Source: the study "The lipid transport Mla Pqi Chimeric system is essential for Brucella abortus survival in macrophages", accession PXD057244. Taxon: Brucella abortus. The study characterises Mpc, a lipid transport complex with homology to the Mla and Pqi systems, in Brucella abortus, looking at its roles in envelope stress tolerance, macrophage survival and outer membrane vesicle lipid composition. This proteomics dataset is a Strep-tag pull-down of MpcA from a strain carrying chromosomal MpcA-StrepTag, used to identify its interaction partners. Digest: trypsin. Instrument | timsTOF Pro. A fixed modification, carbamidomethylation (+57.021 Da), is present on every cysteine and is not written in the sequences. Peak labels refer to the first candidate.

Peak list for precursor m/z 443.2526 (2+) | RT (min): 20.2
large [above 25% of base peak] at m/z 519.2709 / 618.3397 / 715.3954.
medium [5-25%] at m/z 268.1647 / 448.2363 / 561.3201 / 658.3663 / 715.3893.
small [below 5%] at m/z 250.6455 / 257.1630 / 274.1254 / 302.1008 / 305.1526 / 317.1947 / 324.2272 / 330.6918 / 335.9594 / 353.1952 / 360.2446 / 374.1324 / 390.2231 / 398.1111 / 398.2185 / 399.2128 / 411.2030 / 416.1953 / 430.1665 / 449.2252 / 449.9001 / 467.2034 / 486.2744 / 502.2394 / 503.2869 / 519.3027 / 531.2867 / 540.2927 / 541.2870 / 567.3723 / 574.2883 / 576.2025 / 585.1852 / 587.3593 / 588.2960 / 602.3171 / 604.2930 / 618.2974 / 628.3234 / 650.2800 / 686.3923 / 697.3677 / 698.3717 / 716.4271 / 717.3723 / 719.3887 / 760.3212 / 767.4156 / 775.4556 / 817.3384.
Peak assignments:
317.1947 → y3
448.2363 → y4
519.2709 → y5
618.3397 → y6
715.3893 → y7
268.1647 → b3
502.2394 → y5-17
698.3717 → y7-17
399.2128 → y8-17^2
Assignment: AVPVAMAAR, secure
Explained intensity: 55%; Bond coverage: 5 of 8; Protein match: Acetyl-CoA hydrolase/transferase family protein (BruAb1_1062, Q57D74); Protein's organism: Brucella abortus; Precursor neutral mass: 884.491 Da